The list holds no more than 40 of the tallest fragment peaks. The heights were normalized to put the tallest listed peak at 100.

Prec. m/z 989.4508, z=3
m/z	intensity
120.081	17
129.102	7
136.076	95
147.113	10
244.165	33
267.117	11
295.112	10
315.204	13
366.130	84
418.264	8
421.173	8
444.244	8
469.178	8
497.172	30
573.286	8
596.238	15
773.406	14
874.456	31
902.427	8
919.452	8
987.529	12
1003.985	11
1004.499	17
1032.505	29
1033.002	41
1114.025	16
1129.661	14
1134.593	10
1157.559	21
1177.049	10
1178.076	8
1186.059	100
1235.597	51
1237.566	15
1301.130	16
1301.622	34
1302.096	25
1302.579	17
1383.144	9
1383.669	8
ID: SDYMVGSYGPRPDEYDFLTTVEEAPK
Est. probability: 99%
Next best: none in contention
Modified residues: none; Theoretical neutral mass: 2965.3328 Da; Mass error: -0.7 ppm; Share of listed intensity explained: 84%; Bond coverage: 16 of 25; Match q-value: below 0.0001; Measured neutral mass: 2965.331 Da; Order not fixed by the main ion series: S1-Y3, P10-D16, T20-V21
Peak identities: 120.081 is F immonium | 129.102 is y1-H2O | 136.076 is Y immonium | 147.113 is y1 | 244.165 is y2 | 267.117 is internal-YM-CO | 295.112 is internal-YM | 315.204 is y3 | 366.130 is b3 | 444.244 is y4 | 469.178 is a4 | 497.172 is b4 | 573.286 is y5 | 596.238 is b5 | 773.406 is y7 | 874.456 is y8 | 987.529 is y9 | 1003.985 is y17 2+ | 1032.505 is y18 2+ | 1033.002 is y18 2+ isotope | 1114.025 is y19 2+ | 1134.593 is y10 | 1157.559 is y20 2+ | 1177.049 is y21-H2O 2+ | 1186.059 is y21 2+ | 1235.597 is y22 2+ | 1301.130 is y23 2+ | 1301.622 is y23 2+ isotope

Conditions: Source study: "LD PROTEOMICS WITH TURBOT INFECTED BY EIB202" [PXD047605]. Sample species: Scophthalmus maximus. For digestion, trypsin was used. The fragmentation method was HCD, and the measurements were made on Q Exactive HF.